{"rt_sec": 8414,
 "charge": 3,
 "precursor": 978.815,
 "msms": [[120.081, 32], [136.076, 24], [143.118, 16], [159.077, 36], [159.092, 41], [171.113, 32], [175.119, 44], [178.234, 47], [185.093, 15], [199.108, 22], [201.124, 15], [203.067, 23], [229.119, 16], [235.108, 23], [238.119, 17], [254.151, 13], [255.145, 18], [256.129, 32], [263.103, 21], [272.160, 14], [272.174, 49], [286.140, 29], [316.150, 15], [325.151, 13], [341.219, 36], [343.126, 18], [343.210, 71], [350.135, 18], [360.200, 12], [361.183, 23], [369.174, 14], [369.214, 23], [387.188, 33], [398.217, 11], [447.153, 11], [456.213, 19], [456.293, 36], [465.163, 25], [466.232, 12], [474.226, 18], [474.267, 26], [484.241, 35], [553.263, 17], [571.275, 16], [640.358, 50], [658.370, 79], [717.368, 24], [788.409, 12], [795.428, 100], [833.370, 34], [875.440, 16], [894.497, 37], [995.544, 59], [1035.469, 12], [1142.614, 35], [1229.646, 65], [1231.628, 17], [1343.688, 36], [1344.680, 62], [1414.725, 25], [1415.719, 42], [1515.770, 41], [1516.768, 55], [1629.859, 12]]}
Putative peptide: TGLDSPTGIDFSDITANSFTVHW(ox)IAPR (90%)
Mods: oxidation on W23; Formula: C131H196N34O43; Explained intensity: 75%; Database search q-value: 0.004; Protein match: Fibronectin (FN1, P02751); Location: 1447-1473; Residues the ladder does not order: T1-G2, S5-P6, T7-I14
Marked peaks: 120.081 F immonium; 143.118 GL-CO internal; 159.077 b2+; 159.092 W immonium; 171.113 GL internal; 175.119 y1+; 185.093 SP internal; 199.108 PT internal; 201.124 TV internal; 203.067 DS internal; 229.119 LD internal; 235.108 FS internal; 238.119 PTG-H2O internal; 254.151 b3-H2O+; 255.145 y2-NH3+; 256.129 PTG internal; 263.103 DF internal; 272.160 b3+; 272.174 y2+; 286.140 GLD internal; 316.150 LDS internal; 343.210 y3+; 350.135 DFS internal; 369.174 b4-H2O+; 369.214 PTGI internal; 387.188 b4+; 398.217 y6++; 456.213 b5-H2O+; 456.293 y4+; 465.163 DFSD internal; 484.241 PTGID internal; 553.263 b6-H2O+; 571.275 b6+; 658.370 y5+; 795.428 y6+; 894.497 y7+; 995.544 y8+; 1142.614 y9+; 1229.646 y10+; 1343.688 y11+; 1414.725 y12+; 1415.719 y12+ iso1; 1515.770 y13+; 1516.768 y13+ iso1

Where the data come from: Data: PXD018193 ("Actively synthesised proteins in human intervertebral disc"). The sample was obtained from Homo sapiens. Sample conditions: material: nucleus pulposus; treatment: ex vivo explant culture with heavy arginine and lysine in hypoxia (1% oxygen); time: 7 days; medium: arginine- and lysine-free alpha-MEM with 10% dialysed FBS, Arg6 and Lys4. Digest: trypsin. Recorded with HCD fragmentation (instrument: Orbitrap Fusion Lumos).